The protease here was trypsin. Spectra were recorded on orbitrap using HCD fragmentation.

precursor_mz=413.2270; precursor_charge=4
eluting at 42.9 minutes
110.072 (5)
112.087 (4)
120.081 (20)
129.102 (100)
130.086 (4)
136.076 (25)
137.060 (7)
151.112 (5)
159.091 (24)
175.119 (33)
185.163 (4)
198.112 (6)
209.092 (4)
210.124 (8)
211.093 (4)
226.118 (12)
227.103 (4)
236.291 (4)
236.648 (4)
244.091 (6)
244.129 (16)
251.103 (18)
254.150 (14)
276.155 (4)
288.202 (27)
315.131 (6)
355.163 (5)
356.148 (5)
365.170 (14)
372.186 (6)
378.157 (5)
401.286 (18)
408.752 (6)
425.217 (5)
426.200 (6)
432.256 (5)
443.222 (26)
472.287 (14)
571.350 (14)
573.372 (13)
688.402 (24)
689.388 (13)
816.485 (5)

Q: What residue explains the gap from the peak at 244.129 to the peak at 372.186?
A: Gap: 128.057 | Match: glutamine (Q) | Residue mass: 128.059

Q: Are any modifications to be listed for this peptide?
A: No, nothing to report.

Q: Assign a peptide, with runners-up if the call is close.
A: KDQAIDYKDTALLR [0.99]

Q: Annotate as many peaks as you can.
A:
175.119 → y1
288.202 → y2
443.222 → b4
136.076 → imm(Y)
688.402 → y6
401.286 → y3
244.129 → b2
573.372 → y5
226.118 → b2-H2O
372.186 → b3
408.752 → y7++
244.091 → internal-DQ
426.200 → b4-NH3
315.131 → internal-DQA
816.485 → y7
355.163 → b3-NH3
425.217 → b4-H2O
112.087 → imm(R-NH3)
227.103 → b2-NH3

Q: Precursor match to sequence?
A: The calculated m/z is 413.2269, so the error is +0.3 ppm.